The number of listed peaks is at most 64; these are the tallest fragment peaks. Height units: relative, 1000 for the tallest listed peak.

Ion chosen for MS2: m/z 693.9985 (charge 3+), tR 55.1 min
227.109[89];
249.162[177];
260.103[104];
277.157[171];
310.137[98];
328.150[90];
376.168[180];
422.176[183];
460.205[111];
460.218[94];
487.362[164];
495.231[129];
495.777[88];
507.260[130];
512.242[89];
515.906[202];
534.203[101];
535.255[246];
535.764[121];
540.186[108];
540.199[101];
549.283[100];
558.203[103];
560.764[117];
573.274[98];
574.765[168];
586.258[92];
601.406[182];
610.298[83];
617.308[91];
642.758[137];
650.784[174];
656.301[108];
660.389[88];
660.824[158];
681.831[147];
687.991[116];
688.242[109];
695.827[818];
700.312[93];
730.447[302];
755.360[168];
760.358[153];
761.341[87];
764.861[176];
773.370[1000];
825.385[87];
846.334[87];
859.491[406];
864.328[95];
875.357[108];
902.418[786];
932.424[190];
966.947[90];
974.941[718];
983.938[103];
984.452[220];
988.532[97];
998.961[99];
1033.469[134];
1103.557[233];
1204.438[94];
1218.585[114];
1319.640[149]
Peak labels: 249.16 (a2+); 277.16 (b2+); 310.14 (internal PET-H2O); 328.15 (internal PET); 487.36 (y4+); 507.26 (a4+); 535.26 (b4+); 558.20 (internal PETDD); 601.41 (y5+); 656.30 (y16+++); 687.99 (p-H2O+++); 730.45 (y6+); 761.34 (b6+); 764.86 (y13-NH3++); 773.37 (y13++); 859.49 (y7+); 902.42 (y15++); 974.94 (y16-H2O++); 983.94 (y16++); 988.53 (y8+); 1103.56 (y9+); 1218.59 (y10+); 1319.64 (y11+)
Ranked matches:
#1 IYE(-18.01)FPETDDEEENKLVK | 85%
#2 something unlisted | 15%
Mods: dehydration on E3
Theoretical neutral mass: 2078.9684 Da
Explained intensity: 50%
Backbone bonds with an ion: 11 of 16
Taxon: Homo sapiens
Measured neutral mass: 2078.974 Da
Order not fixed by the main ion series: E3-F4, P5-E6, K14-K17

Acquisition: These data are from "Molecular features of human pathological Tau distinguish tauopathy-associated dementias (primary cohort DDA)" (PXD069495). Taxon: Homo sapiens. Sample details: material: cerebral cortex; clinical group: chronic traumatic encephalopathy; extract: sarkosyl-insoluble fraction. Proteolysis was carried out with trypsin. For these measurements the instrument was timsTOF Pro.